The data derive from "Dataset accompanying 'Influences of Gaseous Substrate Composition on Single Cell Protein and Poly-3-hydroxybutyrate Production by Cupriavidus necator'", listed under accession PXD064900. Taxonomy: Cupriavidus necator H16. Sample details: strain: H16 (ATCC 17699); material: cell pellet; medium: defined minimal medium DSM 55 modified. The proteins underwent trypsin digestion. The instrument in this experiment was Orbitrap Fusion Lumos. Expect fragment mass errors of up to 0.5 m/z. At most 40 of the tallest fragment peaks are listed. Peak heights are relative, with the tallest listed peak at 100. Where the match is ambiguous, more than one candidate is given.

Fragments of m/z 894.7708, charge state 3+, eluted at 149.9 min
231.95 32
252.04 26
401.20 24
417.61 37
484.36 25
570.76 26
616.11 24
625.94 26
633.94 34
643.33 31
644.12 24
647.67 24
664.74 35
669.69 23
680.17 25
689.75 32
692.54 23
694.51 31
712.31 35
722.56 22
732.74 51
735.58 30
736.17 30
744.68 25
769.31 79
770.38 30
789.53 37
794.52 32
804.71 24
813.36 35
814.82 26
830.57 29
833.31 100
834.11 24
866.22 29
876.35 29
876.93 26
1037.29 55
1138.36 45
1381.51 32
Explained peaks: {"y_2": 231.95, "b_10++": 484.36, "b_13++": 633.94, "y_6": 736.17, "y_13++": 744.68, "b_16-H2O++ or b_16-NH3++": 814.82, "y_7": 833.31, "b_9": 866.22, "y_9": 1037.29, "y_10": 1138.36, "b_14": 1381.51}
Proposed peptides:
1) LLADSGLPVTEVADYTGFPEM(+15.99)LDGR (0.90)
Modifications: oxidation on M21; Calculated mass: 2681.2894 Da; Source protein: Bifunctional purine biosynthesis protein PurH (purH, Q0KEC0); Taxon: Cupriavidus necator; Order not fixed by the main ion series: L1-V9, E11-V12, G17-F18, E20-D23, G24-R25